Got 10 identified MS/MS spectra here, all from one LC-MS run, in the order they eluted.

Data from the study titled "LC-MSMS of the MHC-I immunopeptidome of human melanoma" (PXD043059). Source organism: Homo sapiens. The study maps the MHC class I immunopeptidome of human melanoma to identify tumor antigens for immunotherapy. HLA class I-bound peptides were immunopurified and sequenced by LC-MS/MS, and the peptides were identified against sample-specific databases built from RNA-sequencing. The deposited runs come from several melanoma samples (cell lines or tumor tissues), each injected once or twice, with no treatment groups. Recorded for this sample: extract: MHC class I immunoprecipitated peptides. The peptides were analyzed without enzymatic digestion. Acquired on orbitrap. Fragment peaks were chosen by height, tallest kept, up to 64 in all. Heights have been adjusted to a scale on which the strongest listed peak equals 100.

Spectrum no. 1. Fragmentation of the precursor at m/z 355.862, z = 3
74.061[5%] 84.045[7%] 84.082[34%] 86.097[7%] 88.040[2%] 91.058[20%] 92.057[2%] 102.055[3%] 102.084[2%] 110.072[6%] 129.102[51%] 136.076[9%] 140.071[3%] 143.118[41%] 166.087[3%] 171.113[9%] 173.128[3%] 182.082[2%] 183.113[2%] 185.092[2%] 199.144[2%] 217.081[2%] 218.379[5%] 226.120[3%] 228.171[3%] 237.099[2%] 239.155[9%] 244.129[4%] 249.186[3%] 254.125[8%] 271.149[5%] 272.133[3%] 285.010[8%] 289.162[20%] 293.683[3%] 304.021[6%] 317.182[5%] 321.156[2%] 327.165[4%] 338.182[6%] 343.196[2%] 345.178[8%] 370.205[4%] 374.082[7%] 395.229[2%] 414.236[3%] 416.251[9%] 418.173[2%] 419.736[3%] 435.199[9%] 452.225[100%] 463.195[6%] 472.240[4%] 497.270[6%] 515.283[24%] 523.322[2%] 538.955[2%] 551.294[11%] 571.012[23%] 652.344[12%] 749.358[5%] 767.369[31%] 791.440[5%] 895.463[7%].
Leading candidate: AVKDTVNRY
Assignment confidence: 0.99
Cleavages seen: 7 of 8; Source protein: Carnitine O-palmitoyltransferase 1, liver isoform (CPT1A, P50416); Location: 178-186; Order not shown by the fragments: A1-V2
Annotated peaks: 452.225 (y_3) | 143.118 (a_2) | 84.082 (K-NH3 immonium) | 767.369 (y_6) | 515.283 (b_5) | 652.344 (y_5) | 551.294 (y_4) | 136.076 (Y immonium) | 435.199 (y_3-NH3) | 171.113 (b_2) | 345.178 (internal KDT) | 895.463 (y_7) | 497.270 (b_5-H2O) | 338.182 (y_2) | 749.358 (y_6-H2O) | 74.061 (T immonium) | 327.165 (internal KDT-H2O) | 244.129 (internal KD) | 228.171 (internal VK) | 414.236 (b_4) | 182.082 (y_1) | 343.196 (internal VKD) | 321.156 (y_2-NH3) | 217.081 (internal DT) | 88.040 (D immonium)

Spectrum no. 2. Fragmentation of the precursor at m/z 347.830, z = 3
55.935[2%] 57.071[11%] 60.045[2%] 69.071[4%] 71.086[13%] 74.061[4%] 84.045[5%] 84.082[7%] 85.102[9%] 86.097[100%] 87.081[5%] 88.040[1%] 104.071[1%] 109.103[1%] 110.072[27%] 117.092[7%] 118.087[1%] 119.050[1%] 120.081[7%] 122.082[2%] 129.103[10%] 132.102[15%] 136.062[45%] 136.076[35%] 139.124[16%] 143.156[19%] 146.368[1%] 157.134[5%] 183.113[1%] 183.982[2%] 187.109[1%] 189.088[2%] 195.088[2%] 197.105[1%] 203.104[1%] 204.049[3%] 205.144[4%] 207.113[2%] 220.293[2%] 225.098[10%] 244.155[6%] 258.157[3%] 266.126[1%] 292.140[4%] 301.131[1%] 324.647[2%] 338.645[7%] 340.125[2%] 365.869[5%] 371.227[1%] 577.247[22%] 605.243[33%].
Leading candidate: SHDQHAYAL
Assignment confidence: 0.90
Cleavages seen: 5 of 8; Source protein: Beta-alanine-activating enzyme (AASDH, Q4L235); Location: 873-881; Order not shown by the fragments: S1-H2, Q4-H5, Y7-A8
Annotated peaks: 86.097 (L/I immonium) | 136.076 (Y immonium) | 605.243 (b_5) | 110.072 (H immonium) | 577.247 (a_5) | 132.102 (y_1) | 225.098 (b_2) | 338.645 (b_6²⁺) | 84.045 (Q-NH3 immonium) | 340.125 (b_3) | 60.045 (a_1) | 88.040 (D immonium) | 197.105 (a_2) | 266.126 (internal QH)

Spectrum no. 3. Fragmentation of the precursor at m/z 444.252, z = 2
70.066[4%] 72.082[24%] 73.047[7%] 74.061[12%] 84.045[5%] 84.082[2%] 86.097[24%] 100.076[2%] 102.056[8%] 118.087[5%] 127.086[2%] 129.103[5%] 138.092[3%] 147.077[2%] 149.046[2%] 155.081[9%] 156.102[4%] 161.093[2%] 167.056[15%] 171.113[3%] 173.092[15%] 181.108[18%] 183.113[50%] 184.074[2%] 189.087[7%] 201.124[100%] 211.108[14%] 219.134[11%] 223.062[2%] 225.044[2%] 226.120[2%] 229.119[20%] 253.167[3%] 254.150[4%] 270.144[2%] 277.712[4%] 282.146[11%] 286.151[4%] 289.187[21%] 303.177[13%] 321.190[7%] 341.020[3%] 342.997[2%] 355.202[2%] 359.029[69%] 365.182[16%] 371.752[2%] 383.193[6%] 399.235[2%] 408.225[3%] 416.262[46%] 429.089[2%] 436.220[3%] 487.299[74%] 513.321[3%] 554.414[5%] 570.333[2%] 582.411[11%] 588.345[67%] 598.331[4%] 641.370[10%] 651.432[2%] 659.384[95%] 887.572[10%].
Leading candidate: EVATAIRGA
Assignment confidence: 0.99
Cleavages seen: 6 of 8; Source protein: Small ribosomal subunit protein uS5 (RPS2, P15880); Location: 146-154; Order not shown by the fragments: E1-V2, G8-A9
Annotated peaks: 201.124 (a_2) | 659.384 (y_7) | 487.299 (y_5) | 588.345 (y_6) | 416.262 (y_4) | 72.082 (V immonium) | 86.097 (L/I immonium) | 229.119 (b_2) | 173.092 (internal AT) | 211.108 (b_2-H2O) | 303.177 (y_3) | 74.061 (T immonium) | 282.146 (b_3-H2O) | 641.370 (y_7-H2O) | 155.081 (internal AT-H2O) | 102.056 (a_1) | 321.190 (y_7-H2O²⁺) | 383.193 (b_4-H2O) | 84.045 (E-H2O immonium) | 286.151 (y_3-NH3) | 171.113 (internal VA) | 147.077 (y_2) | 570.333 (y_6-H2O) | 399.235 (y_4-NH3)

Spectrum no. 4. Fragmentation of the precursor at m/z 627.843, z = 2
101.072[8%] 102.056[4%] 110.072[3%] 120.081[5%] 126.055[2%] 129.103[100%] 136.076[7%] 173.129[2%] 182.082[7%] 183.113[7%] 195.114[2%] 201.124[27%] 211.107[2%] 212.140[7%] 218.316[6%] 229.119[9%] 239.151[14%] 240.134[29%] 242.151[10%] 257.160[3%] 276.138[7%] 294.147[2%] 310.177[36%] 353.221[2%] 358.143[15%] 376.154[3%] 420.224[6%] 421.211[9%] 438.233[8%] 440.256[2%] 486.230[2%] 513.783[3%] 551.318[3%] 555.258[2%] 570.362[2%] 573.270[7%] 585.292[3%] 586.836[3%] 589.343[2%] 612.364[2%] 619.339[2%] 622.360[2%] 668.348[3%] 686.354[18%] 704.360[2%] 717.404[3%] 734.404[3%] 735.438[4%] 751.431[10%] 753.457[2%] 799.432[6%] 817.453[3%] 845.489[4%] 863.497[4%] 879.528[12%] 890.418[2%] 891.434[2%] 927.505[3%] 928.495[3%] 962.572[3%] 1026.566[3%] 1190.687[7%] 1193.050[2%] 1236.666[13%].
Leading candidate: EVM(ox)KSIIQKY
Assignment confidence: 0.99
Cleavages seen: 7 of 9; Source protein: D-ribitol-5-phosphate cytidylyltransferase (CRPPA, A4D126); Location: 103-112; Order not shown by the fragments: E1-V2, S5-I6
Annotated peaks: 310.177 (y_2) | 201.124 (a_2) | 686.354 (b_6-H2O) | 358.143 (b_3-H2O) | 879.528 (y_7) | 242.151 (internal IQ) | 751.431 (y_6) | 421.211 (y_3-NH3) | 229.119 (b_2) | 101.072 (Q immonium) | 438.233 (y_3) | 182.082 (y_1) | 573.270 (b_5-H2O) | 136.076 (Y immonium) | 276.138 (internal M(ox)K) | 420.224 (y_3-H2O) | 799.432 (b_7-H2O) | 102.056 (a_1) | 376.154 (b_3) | 1026.566 (y_8) | 962.572 (y_8-CH4SO) | 928.495 (b_8-NH3) | 927.505 (b_8-H2O) | 734.404 (y_6-NH3) | 551.318 (y_4) | 817.453 (b_7) | 257.160 (internal QK) | 513.783 (y_8²⁺) | 211.107 (b_2-H2O) | 704.360 (b_6) | 619.339 (prec-NH3²⁺) | 486.230 (b_4-H2O)

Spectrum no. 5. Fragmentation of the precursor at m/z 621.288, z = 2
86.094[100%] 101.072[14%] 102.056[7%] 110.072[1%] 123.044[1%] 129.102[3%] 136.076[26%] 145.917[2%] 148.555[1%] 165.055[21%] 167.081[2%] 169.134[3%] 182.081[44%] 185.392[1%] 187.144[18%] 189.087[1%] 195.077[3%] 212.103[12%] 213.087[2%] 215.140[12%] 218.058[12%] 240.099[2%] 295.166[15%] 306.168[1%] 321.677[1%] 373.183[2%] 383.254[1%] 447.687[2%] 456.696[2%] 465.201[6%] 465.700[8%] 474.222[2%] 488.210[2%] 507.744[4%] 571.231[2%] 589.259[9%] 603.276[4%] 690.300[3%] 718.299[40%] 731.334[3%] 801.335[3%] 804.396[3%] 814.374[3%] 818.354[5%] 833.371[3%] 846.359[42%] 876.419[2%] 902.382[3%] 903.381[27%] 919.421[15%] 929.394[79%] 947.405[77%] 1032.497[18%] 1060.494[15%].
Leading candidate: DTRDTEQTLY
Assignment confidence: 0.99
Cleavages seen: 7 of 9; Source protein: Laminin subunit beta-2 (LAMB2, P55268); Location: 1631-1640; Order not shown by the fragments: D1-R3
Annotated peaks: 929.394 (b_8-H2O) | 947.405 (b_8) | 182.081 (y_1) | 846.359 (b_7) | 718.299 (b_6) | 136.076 (Y immonium) | 187.144 (internal TL-CO) | 1032.497 (a_9) | 1060.494 (b_9) | 295.166 (y_2) | 101.072 (Q immonium) | 215.140 (internal TL) | 589.259 (b_5) | 102.056 (E immonium) | 465.201 (b_8-H2O²⁺) | 373.183 (b_3) | 488.210 (b_4) | 189.087 (a_2)

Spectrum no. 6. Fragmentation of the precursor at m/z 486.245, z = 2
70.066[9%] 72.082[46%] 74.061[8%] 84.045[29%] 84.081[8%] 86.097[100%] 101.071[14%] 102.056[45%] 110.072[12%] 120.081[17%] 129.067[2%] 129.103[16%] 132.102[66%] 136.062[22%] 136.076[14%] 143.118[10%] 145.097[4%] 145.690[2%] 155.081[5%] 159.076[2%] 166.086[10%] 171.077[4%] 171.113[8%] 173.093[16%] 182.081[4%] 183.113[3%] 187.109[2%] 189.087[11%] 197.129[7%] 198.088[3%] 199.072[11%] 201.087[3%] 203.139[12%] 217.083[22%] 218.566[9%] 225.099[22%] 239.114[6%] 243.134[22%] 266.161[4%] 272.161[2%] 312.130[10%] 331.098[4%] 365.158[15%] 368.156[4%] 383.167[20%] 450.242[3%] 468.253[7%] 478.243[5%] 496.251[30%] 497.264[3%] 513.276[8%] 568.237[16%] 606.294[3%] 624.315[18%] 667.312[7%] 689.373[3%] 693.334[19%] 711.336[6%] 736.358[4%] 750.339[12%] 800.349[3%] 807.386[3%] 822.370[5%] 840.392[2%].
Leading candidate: SHSALQSEL
Assignment confidence: 0.99
Cleavages seen: 7 of 8; Source protein: Protein tyrosine phosphatase domain-containing protein 1 (PTPDC1, A2A3K4); Location: 576-584; Order not shown by the fragments: S1-H2
Annotated peaks: 86.097 (L/I immonium) | 132.102 (y_1) | 102.056 (E immonium) | 496.251 (b_5) | 84.045 (E-H2O immonium) | 217.083 (internal SE) | 225.099 (b_2) | 243.134 (y_2-H2O) | 383.167 (b_4) | 693.334 (b_7-H2O) | 624.315 (b_6) | 365.158 (b_4-H2O) | 101.071 (Q immonium) | 110.072 (H immonium) | 199.072 (internal SE-H2O) | 189.087 (internal SE-CO) | 312.130 (b_3) | 468.253 (a_5) | 711.336 (b_7) | 478.243 (b_5-H2O) | 822.370 (b_8-H2O) | 606.294 (b_6-H2O) | 840.392 (b_8) | 272.161 (internal SAL) | 159.076 (internal SA)

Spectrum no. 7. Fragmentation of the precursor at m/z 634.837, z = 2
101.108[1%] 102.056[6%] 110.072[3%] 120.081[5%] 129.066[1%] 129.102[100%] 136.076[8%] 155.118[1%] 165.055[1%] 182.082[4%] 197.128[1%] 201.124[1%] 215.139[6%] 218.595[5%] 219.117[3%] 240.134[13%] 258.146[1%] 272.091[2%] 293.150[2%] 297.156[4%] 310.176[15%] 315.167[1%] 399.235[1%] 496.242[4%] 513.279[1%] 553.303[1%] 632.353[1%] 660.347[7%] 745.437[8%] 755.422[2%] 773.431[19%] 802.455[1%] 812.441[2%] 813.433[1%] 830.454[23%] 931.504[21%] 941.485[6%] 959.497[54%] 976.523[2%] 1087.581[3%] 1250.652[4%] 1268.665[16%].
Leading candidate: EIRNFLGEKY
Assignment confidence: 0.99
Cleavages seen: 7 of 9; Source protein: Large ribosomal subunit protein uL6 (RPL9, P32969); Location: 113-122; Order not shown by the fragments: E1-R3
Annotated peaks: 959.497 (b_8) | 830.454 (b_7) | 931.504 (a_8) | 773.431 (b_6) | 1268.665 (prec) | 310.176 (y_2) | 240.134 (internal EK-H2O) | 745.437 (a_6) | 136.076 (Y immonium) | 660.347 (b_5) | 941.485 (b_8-H2O) | 102.056 (a_1) | 215.139 (a_2) | 120.081 (F immonium) | 496.242 (y_4) | 182.082 (y_1) | 297.156 (internal GEK-H2O) | 1087.581 (b_9) | 755.422 (b_6-H2O) | 293.150 (y_2-NH3) | 812.441 (b_7-H2O) | 399.235 (b_3) | 513.279 (b_4) | 802.455 (a_7) | 632.353 (a_5) | 258.146 (internal EK) | 101.108 (K immonium) | 813.433 (b_7-NH3) | 315.167 (internal GEK)

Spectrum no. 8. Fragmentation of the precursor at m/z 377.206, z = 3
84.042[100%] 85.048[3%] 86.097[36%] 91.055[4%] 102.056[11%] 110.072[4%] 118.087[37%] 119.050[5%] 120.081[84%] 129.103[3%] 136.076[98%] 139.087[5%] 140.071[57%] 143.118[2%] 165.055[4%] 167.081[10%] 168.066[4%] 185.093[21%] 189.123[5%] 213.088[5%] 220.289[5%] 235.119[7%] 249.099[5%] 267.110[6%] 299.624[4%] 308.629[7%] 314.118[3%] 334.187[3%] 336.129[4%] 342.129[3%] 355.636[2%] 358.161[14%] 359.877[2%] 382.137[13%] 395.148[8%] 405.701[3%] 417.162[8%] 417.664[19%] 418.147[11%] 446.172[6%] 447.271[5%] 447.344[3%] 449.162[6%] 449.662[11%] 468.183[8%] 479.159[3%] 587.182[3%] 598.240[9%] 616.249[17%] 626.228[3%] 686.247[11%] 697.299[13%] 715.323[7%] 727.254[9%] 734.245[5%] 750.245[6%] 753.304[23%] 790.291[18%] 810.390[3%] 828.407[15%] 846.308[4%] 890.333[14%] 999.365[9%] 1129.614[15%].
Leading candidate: EHDPHVLLAV
Assignment confidence: 0.99
Cleavages seen: 7 of 9; Source protein: Pre-mRNA-processing factor 6 (PRPF6, O94906); Location: 838-847; Order not shown by the fragments: E1-H2, P4-H5
Annotated peaks: 118.087 (y_1) | 86.097 (L/I immonium) | 616.249 (b_5) | 828.407 (b_7) | 358.161 (b_6²⁺) | 382.137 (b_3) | 102.056 (a_1) | 598.240 (b_5-H2O) | 308.629 (b_5²⁺) | 715.323 (b_6) | 267.110 (b_2) | 447.271 (internal PHVL) | 249.099 (b_2-H2O) | 189.123 (y_2) | 299.624 (b_5-H2O²⁺) | 110.072 (H immonium) | 810.390 (b_7-H2O) | 405.701 (b_7-H2O²⁺) | 334.187 (internal PHV)

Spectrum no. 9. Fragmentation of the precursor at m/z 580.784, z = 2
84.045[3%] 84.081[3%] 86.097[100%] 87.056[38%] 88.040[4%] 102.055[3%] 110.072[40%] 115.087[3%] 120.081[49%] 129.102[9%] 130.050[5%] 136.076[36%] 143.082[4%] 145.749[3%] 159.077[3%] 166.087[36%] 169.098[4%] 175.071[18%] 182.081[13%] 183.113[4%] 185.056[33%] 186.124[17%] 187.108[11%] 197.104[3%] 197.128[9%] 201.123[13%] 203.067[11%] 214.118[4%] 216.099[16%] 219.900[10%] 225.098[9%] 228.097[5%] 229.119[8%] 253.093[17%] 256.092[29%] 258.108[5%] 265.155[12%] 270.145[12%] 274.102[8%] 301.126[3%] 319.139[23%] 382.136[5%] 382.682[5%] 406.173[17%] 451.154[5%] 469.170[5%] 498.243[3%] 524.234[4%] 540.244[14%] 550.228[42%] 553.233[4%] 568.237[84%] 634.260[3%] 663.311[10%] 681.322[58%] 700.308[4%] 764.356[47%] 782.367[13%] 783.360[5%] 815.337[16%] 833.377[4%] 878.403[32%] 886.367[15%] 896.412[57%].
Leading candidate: HDESVLTNVF
Assignment confidence: 0.99
Cleavages seen: 8 of 9; Source protein: FAS-associated factor 1 (FAF1, Q9UNN5); Location: 381-390; Order not shown by the fragments: H1-D2
Annotated peaks: 86.097 (L/I immonium) | 568.237 (b_5) | 681.322 (b_6) | 896.412 (b_8) | 120.081 (F immonium) | 764.356 (b_7-H2O) | 550.228 (b_5-H2O) | 110.072 (H immonium) | 87.056 (N immonium) | 166.087 (y_1) | 878.403 (b_8-H2O) | 186.124 (internal NV-CO) | 253.093 (b_2) | 216.099 (internal TN) | 540.244 (a_5) | 782.367 (b_7) | 265.155 (y_2) | 187.108 (internal SV) | 663.311 (b_6-H2O) | 225.098 (a_2) | 469.170 (b_4) | 451.154 (b_4-H2O) | 382.136 (b_3) | 382.682 (b_7-H2O²⁺) | 88.040 (D immonium) | 214.118 (internal NV) | 169.098 (internal SV-H2O) | 498.243 (b_9²⁺) | 84.045 (E-H2O immonium) | 102.055 (E immonium)

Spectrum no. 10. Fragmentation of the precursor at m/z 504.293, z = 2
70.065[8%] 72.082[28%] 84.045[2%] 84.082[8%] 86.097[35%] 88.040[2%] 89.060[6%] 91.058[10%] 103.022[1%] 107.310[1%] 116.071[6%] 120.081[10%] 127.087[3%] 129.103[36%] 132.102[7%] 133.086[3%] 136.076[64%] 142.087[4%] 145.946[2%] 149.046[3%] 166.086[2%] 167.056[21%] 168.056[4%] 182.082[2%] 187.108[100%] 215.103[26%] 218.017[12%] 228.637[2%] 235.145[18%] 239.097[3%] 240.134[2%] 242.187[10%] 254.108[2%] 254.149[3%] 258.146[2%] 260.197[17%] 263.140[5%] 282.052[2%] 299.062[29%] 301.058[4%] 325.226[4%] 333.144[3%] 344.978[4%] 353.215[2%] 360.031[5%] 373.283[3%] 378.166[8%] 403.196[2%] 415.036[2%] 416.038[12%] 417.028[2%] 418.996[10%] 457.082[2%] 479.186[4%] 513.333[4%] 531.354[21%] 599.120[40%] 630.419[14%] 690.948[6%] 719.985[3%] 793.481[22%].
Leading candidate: DVYVGTLKL
Assignment confidence: 0.99
Cleavages seen: 6 of 8; Source protein: Zinc transporter 7 (SLC30A7, Q8NEW0); Location: 332-340; Order not shown by the fragments: D1-V2, G5-T6
Annotated peaks: 187.108 (a_2) | 136.076 (Y immonium) | 86.097 (L/I immonium) | 72.082 (V immonium) | 215.103 (b_2) | 793.481 (y_7) | 531.354 (y_5) | 235.145 (internal VY-CO) | 260.197 (y_2) | 630.419 (y_6) | 242.187 (y_2-H2O) | 84.082 (K-NH3 immonium) | 378.166 (b_3) | 132.102 (y_1) | 263.140 (internal VY) | 373.283 (y_3) | 258.146 (internal VGT) | 88.040 (a_1) | 240.134 (internal VGT-H2O)